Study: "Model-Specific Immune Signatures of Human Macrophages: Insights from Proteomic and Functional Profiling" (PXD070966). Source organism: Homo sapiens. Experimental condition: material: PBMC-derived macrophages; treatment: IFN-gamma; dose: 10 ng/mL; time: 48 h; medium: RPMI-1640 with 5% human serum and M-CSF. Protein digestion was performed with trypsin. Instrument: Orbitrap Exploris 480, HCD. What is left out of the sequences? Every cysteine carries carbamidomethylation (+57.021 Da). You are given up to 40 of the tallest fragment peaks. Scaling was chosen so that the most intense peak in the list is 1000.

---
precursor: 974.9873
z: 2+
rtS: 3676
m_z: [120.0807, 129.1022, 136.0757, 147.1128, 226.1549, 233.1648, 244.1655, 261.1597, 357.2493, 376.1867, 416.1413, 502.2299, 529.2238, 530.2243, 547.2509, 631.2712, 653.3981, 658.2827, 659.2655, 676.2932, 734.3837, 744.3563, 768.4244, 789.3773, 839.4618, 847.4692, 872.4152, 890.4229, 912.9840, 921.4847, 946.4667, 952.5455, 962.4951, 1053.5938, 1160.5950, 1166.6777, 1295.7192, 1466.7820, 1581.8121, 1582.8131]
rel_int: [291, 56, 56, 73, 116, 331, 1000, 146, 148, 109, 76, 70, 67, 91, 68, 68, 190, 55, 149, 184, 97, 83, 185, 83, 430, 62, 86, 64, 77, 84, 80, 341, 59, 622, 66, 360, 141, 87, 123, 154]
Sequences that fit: no peptide assigned
Neutral mass: 1947.960 Da